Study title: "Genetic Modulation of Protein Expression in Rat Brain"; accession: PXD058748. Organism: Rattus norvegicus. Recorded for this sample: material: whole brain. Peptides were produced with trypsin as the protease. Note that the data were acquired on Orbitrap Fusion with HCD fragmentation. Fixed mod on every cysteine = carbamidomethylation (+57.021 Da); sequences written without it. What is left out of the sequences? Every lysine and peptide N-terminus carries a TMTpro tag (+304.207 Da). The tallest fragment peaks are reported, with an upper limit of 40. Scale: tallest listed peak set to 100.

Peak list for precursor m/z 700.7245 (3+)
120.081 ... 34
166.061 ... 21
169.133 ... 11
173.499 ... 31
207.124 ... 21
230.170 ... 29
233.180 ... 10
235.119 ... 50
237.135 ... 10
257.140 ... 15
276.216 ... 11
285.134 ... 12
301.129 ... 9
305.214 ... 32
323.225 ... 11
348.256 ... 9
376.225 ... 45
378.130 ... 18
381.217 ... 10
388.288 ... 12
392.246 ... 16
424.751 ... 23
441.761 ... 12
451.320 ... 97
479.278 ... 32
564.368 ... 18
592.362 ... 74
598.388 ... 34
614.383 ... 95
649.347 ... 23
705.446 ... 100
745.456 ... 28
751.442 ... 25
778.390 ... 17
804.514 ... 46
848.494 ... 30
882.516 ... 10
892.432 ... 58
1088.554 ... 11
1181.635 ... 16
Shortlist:
1) SSILVFDDAPHYK - confident, 99%
PTMs: only the fixed ones | Matched intensity: 67% | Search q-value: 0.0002 | Organism: Rattus norvegicus | Order not fixed by the main ion series: F6-D8
Marked peaks:
imm. F 120.081
int(PH-CO) 207.124
int(PH) 235.119
int(HY) 301.129
cleaved tag 305.214
y3^2+ 376.225
int(FDD) 378.130
b1 392.246
y4^2+ 424.751
y1 451.320
b2 479.278
a3 564.368
b3 592.362
y2 614.383
b4 705.446
y3 751.442
b5 804.514
y4 848.494
b8 1181.635